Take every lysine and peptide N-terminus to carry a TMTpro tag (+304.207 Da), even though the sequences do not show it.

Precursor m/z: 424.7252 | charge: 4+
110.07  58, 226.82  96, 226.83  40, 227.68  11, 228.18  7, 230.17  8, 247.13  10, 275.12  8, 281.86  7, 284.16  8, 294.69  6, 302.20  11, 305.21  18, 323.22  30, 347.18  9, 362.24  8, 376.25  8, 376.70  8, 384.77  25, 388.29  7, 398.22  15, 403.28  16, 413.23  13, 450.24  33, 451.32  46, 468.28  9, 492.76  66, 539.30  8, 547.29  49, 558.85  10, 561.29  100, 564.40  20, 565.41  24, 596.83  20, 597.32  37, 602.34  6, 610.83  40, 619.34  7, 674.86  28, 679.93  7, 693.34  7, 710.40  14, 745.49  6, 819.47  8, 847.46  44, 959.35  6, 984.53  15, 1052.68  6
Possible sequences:
1) YELHHHVQITD | very strong
Modifications: only the fixed ones; Elemental formula: C70[13C]7H115N19[15N]2O22; Calculated mass: 1694.8701 Da; Precursor error: +0.9 ppm; Explained intensity: 47%; Cleavages seen: 8 of 10; Precursor neutral mass: 1694.872 Da; Specificity: one end was not made by the enzyme; Order not shown by the fragments: I9-D11
What each peak is: 468.28 is b1, 597.32 is b2, 710.40 is b3, 847.46 is b4, 984.53 is b5, 492.76 is b5²⁺, 561.29 is b6²⁺, 610.83 is b7²⁺, 674.86 is b8²⁺, 450.24 is b8³⁺, 819.47 is a4, 247.13 is int HH-CO, 275.12 is int HH, 110.07 is imm. H, 305.21 is cleaved tag

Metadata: Protease: trypsin. Spectra from Orbitrap Fusion Lumos.